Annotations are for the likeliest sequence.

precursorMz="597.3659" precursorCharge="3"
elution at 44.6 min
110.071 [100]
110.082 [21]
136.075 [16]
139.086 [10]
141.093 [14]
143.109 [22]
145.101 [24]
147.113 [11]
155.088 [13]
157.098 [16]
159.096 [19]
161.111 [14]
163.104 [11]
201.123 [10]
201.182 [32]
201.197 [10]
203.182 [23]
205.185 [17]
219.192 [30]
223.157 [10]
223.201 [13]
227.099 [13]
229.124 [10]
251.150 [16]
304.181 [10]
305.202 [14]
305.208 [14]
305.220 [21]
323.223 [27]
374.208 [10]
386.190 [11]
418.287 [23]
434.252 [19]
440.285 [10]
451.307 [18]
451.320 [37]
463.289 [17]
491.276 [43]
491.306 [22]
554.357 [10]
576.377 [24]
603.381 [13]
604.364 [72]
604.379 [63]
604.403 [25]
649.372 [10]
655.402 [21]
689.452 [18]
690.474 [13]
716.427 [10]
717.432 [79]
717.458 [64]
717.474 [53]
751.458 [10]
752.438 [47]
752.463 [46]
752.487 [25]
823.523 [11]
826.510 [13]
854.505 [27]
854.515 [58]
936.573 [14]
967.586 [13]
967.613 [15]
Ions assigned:
* 110.071 = immonium H
* 451.320 = y1
* 463.289 = a1
* 576.377 = a2
* 604.379 = b2
* 655.402 = y3
* 689.452 = a3
* 717.458 = b3
* 752.463 = y4
* 854.515 = b4
* 936.573 = y6
* 967.613 = b5
Proposed sequence: [iTRAQ8plex]-WLIHLAPGFK[iTRAQ8plex] [99%]
PTMs: an iTRAQ 8-plex tag on the N-terminus and an iTRAQ 8-plex tag on K10; Chemical formula: C74[13C]14H136N20[15N]2O17; Precursor mass error: -5.9 ppm; Explained intensity: 31%; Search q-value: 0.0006; Organism: Felis catus; Precursor neutral mass: 1789.076 Da; Order not shown by the fragments: W1-L2, G8-F9

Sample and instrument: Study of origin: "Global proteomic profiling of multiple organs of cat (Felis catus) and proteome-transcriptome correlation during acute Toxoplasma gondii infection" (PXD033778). The biological material was derived from Felis catus. Recorded for this sample: time: 7 days post-infection. Protease used: trypsin. The mass spectrometer was TripleTOF 5600.